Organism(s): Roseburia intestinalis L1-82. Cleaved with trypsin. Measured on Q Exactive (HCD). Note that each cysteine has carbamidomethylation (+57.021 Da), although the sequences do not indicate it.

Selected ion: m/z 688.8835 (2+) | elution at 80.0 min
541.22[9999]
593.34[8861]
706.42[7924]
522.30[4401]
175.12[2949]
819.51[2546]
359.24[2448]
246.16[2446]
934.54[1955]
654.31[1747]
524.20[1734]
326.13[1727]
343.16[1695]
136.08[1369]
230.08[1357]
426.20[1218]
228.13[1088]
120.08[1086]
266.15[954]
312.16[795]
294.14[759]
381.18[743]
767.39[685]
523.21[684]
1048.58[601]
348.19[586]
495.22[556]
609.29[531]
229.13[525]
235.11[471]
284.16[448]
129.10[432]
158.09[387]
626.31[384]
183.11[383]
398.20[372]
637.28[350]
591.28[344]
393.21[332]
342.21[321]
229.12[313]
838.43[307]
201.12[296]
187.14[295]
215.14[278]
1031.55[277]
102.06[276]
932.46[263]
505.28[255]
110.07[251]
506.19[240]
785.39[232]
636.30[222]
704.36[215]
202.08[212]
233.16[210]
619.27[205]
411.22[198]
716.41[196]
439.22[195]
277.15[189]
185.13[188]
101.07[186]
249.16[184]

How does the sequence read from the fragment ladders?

Neutral precursor mass: 1375.752 Da, from m/z 688.8835 at charge 2+.

In the y series, reading runs from the C-terminus and begins at water plus a proton (19.018):
y1 175.12: +156.10 = R
y2 246.16: +71.04 = A
y3 359.24: +113.08 = L/I
y4 522.30: +163.06 = Y
y5 593.34: +71.04 = A
y6 706.42: +113.08 = L/I
y7 819.51: +113.09 = L/I
y8 934.54: +115.03 = D
y9 1048.58: +114.04 = N
Spacing between the final y ion and MH+: 328.18 = an open gap

From these steps alone: [gap 328.18]NDLLAYLAR. Mass does not tell L from I, so L stands for either.

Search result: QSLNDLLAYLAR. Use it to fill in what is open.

- QSL: calculated 328.175, observed 328.18
The peptide's calculated mass is 1375.746 Da.

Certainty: 0.99
What each peak is: 101.07 (a1), 136.08 (Y immonium), 158.09 (y1-NH3), 175.12 (y1), 183.11 (internal SL-H2O), 185.13 (internal LA), 201.12 (internal SL), 202.08 (internal ND-CO), 228.13 (internal LN), 229.12 (internal DL), 229.13 (y2-NH3), 230.08 (internal ND), 235.11 (internal AY), 246.16 (y2), 249.16 (internal YL-CO), 277.15 (internal YL), 312.16 (b3-NH3), 342.21 (y3-NH3), 343.16 (internal LND), 348.19 (internal LAY), 359.24 (y3), 426.20 (b4-NH3), 505.28 (y4-NH3), 522.30 (y4), 541.22 (b5-NH3), 593.34 (y5), 654.31 (b6-NH3), 706.42 (y6), 767.39 (b7-NH3), 819.51 (y7), 838.43 (b8-NH3), 934.54 (y8), 1031.55 (y9-NH3), 1048.58 (y9)